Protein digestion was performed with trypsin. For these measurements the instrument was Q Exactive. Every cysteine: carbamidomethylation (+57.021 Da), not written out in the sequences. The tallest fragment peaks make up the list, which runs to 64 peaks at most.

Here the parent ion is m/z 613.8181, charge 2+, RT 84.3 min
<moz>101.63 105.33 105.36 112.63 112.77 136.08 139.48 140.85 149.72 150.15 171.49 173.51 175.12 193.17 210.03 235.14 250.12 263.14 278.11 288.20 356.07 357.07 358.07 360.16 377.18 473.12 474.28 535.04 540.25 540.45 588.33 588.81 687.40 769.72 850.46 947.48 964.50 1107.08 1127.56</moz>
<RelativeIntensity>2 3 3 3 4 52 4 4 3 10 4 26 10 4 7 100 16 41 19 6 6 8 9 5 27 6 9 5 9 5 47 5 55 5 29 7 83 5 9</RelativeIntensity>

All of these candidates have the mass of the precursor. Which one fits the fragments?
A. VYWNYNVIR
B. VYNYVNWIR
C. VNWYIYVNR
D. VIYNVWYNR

B; VYNYVNWIR. Looking at matched b and y ions, we get 5 for A, 11 for B, 2 for C and 2 for D.

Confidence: 99%
What each peak is:
m/z 136.08: imm(Y)
m/z 175.12: y1
m/z 235.14: a2
m/z 250.12: internal YN-CO
m/z 263.14: b2
m/z 278.11: internal YN
m/z 288.20: y2
m/z 360.16: b3-NH3
m/z 377.18: b3
m/z 474.28: y3
m/z 540.25: b4
m/z 588.33: y4
m/z 687.40: y5
m/z 850.46: y6
m/z 947.48: y7-NH3
m/z 964.50: y7
m/z 1127.56: y8